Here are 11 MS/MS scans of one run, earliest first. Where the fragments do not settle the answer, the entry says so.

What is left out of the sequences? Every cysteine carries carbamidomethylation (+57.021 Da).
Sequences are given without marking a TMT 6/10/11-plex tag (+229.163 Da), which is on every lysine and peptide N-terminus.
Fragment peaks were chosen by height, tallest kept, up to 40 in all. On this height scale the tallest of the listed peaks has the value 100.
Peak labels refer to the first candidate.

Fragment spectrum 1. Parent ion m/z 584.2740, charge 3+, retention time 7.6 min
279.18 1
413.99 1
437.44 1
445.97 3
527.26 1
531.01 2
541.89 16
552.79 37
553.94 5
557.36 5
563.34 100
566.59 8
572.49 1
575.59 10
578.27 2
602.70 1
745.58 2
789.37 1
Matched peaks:
445.97,y7 2+
557.36,y4
ID: M(ox)GPSGGEGM(ox)EPERR (0.60) or none of these (0.40)

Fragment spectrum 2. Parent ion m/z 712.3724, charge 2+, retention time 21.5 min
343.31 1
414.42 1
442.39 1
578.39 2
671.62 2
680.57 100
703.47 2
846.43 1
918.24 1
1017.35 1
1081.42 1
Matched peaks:
343.31,b1
414.42,a2
442.39,b2
578.39,y5
703.47,precursor-H2O 2+
846.43,b6
ID: LVM(ox)AGETTNSR (0.90)
Explained intensity: 9%

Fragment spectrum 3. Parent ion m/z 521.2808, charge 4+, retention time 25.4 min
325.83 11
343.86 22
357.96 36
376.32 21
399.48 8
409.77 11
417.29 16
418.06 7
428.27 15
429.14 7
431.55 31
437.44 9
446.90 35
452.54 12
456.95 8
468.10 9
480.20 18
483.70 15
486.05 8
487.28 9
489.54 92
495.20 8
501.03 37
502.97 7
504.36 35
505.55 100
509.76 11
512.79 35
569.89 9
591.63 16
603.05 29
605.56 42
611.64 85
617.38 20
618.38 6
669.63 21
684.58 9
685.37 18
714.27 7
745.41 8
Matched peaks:
357.96,b4 2+
376.32,y1
431.55,b5 2+
437.44,y5 2+
446.90,b9 3+
456.95,y9 3+
480.20,b6 2+
489.54,b10 3+
502.97,y10 3+
504.36,y2
569.89,b12 3+
605.56,b8 2+
611.64,y8 2+
617.38,y3
618.38,y3 13C
669.63,b9 2+
685.37,y9 2+
714.27,b4
745.41,y4
ID: AM(ox)EHFPNHQQLQK (0.99)
Explained intensity: 56%

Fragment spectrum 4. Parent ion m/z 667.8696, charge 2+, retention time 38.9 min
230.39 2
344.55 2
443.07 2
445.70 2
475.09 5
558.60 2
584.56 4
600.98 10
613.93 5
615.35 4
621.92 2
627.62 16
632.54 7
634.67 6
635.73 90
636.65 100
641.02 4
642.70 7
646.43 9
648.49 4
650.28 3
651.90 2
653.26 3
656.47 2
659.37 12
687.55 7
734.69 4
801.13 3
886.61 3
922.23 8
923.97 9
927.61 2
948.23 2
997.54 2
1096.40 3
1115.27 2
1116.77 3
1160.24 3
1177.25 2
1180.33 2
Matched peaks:
558.60,b3
648.49,y5
687.55,b4
ID: NTLENM(ox)LVR (0.90)
Explained intensity: 4%

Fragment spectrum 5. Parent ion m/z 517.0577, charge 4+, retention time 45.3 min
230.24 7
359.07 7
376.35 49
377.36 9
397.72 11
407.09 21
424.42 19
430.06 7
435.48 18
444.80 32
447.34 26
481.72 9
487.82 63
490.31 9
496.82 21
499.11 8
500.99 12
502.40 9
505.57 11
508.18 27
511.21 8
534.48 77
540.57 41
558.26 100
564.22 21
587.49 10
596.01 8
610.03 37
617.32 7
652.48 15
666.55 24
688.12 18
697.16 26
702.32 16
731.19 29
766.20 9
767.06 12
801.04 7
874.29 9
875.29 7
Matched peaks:
376.35,y1
377.36,y1 13C
424.42,y6 2+
444.80,b7 3+
447.34,y2
534.48,y3
540.57,b10 3+
564.22,b11 3+
587.49,b1
610.03,b6 2+
666.55,b7 2+
731.19,b8 2+ or y11-H2O 2+
801.04,b10-H2O 2+
ID: KHSM(ox)LFIEASAK (0.99)
Explained intensity: 44%

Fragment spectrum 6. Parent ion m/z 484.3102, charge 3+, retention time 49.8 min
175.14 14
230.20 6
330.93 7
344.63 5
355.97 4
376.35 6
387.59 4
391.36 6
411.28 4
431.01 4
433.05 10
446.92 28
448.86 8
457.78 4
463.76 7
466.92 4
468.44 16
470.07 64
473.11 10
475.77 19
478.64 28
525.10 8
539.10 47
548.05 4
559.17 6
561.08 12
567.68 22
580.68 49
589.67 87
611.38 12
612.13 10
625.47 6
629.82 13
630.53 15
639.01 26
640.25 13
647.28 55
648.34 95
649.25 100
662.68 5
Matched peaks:
175.14,y1
446.92,b4 2+
478.64,precursor-H2O 3+
539.10,b6 2+
561.08,y8 2+
589.67,b7 2+
629.82,b8-H2O 2+
639.01,b8 2+
ID: TKGFAITVR (0.98)
Explained intensity: 30%

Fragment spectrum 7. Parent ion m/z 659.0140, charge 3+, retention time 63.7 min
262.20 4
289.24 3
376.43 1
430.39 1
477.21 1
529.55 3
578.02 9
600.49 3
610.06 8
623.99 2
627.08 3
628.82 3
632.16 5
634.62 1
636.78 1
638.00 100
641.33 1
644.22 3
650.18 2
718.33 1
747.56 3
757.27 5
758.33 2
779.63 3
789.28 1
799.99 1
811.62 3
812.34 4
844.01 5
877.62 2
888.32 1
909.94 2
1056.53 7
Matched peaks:
289.24,y2
610.06,b9 2+
644.22,y5
757.27,y6
758.33,y6 13C
779.63,b12 2+
844.01,b13 2+
ID: M(ox)AFRPGVVDLPEENR (0.90)
Explained intensity: 14%

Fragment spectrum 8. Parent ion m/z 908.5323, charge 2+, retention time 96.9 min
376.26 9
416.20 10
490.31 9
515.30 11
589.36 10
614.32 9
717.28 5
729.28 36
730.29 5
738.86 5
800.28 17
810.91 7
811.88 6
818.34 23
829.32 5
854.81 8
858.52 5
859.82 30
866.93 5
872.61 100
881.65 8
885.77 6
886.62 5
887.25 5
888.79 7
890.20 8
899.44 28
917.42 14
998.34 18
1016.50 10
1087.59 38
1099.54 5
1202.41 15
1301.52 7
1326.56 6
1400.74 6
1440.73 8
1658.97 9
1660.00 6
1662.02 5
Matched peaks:
376.26,y1
416.20,b2
490.31,y2
515.30,b3
589.36,y3
614.32,b4
717.28,y4
729.28,b5
730.29,b5 13C
800.28,b6
818.34,y5
917.42,y6
998.34,b8
1016.50,y7
1087.59,y8
1099.54,b9
1202.41,y9
1301.52,y10
1326.56,b11
1400.74,y11
1440.73,b12
ID: GEVVDAVVTQVNK (0.99)
Explained intensity: 51%

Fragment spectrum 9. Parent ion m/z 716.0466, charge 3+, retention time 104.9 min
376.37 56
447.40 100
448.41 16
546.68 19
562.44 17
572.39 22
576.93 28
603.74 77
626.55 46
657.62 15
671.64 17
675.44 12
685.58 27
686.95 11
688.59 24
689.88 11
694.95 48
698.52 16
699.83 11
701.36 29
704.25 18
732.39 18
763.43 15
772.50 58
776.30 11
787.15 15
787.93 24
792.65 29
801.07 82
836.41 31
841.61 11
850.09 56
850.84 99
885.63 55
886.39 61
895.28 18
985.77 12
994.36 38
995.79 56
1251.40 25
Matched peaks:
376.37,y1
447.40,y2
448.41,y2 13C
562.44,y8-H2O 2+
576.93,b9 2+
626.55,b10 2+
732.39,y5
763.43,b12-H2O 2+
772.50,b12 2+
801.07,b13 2+
841.61,b14-H2O 2+
850.84,b14 2+
886.39,b15 2+
895.28,y6
994.36,y7
1251.40,b10
ID: ELGQGSFGM(ox)VYEGVAK (0.99)
Explained intensity: 52%

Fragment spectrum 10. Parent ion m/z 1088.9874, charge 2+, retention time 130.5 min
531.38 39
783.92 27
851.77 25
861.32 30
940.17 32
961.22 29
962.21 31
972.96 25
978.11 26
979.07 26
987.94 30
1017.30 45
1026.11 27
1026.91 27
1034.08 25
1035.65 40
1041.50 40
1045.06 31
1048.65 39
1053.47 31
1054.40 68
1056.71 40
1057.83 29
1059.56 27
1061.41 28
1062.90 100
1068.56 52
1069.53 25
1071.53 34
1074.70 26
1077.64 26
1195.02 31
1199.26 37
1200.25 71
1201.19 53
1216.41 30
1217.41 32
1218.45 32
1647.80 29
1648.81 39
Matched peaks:
531.38,b3
861.32,b6-H2O
1199.26,y9
ID: SVDCTSVPEWFMSSCR (0.60) or none of these (0.40)

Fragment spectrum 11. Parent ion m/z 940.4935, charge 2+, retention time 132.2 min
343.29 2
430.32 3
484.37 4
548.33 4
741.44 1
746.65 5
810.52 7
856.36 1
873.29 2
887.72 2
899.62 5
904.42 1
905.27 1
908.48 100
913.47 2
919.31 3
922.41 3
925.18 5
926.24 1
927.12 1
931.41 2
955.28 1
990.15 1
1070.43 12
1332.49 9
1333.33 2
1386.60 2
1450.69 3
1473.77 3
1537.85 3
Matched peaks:
343.29,b1
430.32,b2
548.33,y4
810.52,y6
908.48,y7-NH3
1070.43,b8
1332.49,b10
1333.33,b10 13C
1450.69,y12
1537.85,y13
ID: ISPQSNVDFDLM(ox)LR (0.90)
Explained intensity: 75%

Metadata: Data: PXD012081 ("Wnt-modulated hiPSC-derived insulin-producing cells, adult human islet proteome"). The sample was taken from Homo sapiens. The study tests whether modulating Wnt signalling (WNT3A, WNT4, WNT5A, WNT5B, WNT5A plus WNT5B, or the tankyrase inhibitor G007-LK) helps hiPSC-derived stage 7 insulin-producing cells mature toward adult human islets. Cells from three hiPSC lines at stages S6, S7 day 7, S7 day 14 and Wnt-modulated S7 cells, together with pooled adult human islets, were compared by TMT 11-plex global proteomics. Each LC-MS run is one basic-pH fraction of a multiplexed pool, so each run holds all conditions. Sample conditions: run type: fraction series; material: hiPSC-derived pancreatic endocrine cells and adult pancreatic islets (mixed in TMT pool); extract: basic pH reversed-phase peptide fraction. Proteins were digested with trypsin. Mass spectrometer: Orbitrap Fusion. Fragmentation method: CID. Low-resolution MS/MS; allow 0.5 m/z on fragment masses.